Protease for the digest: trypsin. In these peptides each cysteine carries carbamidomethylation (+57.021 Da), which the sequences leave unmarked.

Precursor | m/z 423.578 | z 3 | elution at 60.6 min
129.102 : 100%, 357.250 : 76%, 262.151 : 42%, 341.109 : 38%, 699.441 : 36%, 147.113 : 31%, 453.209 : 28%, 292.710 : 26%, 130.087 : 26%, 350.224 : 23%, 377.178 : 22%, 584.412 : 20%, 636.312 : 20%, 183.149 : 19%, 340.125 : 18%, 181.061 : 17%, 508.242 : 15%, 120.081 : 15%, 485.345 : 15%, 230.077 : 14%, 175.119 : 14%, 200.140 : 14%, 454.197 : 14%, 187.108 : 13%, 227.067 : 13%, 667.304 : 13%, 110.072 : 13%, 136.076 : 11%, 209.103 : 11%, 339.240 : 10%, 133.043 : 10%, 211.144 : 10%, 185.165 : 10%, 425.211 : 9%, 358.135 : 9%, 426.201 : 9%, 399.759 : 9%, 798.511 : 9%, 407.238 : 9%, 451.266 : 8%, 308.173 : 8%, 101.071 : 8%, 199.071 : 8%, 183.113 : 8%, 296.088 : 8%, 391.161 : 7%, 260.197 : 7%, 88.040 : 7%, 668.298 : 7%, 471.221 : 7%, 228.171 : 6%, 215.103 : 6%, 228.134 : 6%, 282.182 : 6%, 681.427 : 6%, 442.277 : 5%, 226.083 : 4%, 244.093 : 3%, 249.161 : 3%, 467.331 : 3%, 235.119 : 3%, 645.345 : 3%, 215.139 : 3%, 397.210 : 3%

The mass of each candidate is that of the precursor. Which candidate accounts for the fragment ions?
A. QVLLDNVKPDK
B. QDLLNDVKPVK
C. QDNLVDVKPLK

QDNLVDVKPLK, choice C.

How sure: 99%
Peaks accounted for:
y1-H2O	129.102
y3	357.250
b3-NH3	341.109
y6	699.441
y1	147.113
b4-H2O	453.209
y5++	292.710
y1-NH3	130.087
y6++	350.224
y5	584.412
internal-PL-CO	183.149
b3-H2O	340.125
y4	485.345
internal-DN	230.077
internal-NL-CO	200.140
b4-NH3	454.197
internal-VD-CO	187.108
b2-NH3	227.067
b6-H2O	667.304
y3-H2O	339.240
internal-PL	211.144
b3	358.135
y7++	399.759
y7	798.511
a1	101.071
y2	260.197
imm. D	88.040
b4	471.221
internal-VK	228.171
internal-VD	215.103
internal-NL	228.134
y6-H2O	681.427
b2-H2O	226.083
b2	244.093
y4-H2O	467.331